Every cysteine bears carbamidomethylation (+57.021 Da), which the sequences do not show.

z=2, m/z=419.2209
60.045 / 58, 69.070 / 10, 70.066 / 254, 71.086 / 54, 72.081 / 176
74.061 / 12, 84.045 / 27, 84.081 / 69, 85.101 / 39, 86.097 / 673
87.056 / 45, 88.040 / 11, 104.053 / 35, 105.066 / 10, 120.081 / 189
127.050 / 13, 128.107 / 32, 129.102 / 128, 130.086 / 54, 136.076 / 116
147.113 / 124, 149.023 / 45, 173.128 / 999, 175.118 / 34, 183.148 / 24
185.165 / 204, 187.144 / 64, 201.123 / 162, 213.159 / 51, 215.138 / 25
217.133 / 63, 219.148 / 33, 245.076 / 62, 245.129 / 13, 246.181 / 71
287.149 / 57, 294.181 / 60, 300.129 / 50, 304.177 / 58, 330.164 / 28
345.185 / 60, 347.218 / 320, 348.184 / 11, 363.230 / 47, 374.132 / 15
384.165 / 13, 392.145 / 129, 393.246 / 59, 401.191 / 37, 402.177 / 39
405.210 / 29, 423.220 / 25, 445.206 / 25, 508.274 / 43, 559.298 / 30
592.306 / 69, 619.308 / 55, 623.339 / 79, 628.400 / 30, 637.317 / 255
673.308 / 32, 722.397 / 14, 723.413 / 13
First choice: SIEDFVK
Confidence in the match: near certain, 99%
Modifications: none
Precursor mass error: -0.9 ppm
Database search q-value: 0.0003
Taxon: Nezara viridula
Fragment ions:
60.045	a1
72.081	imm V
84.045	imm E-H2O
84.081	imm K-NH3
86.097	imm L/I
88.040	imm D
120.081	imm F
129.102	y1-H2O
130.086	y1-NH3
147.113	y1
173.128	a2
201.123	b2
245.076	int(ED)
246.181	y2
330.164	b3
374.132	int(EDF-H2O)
392.145	int(EDF)
393.246	y3
508.274	y4
619.308	y5-H2O
637.317	y5
673.308	b6-H2O

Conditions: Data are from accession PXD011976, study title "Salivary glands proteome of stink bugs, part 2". Material from Nezara viridula was analysed. Recorded for this sample: material: salivary glands; sex and stage: mature female; extract: soluble protein extract, trypsin digest. Protease: trypsin. Data acquired on Q Exactive Plus.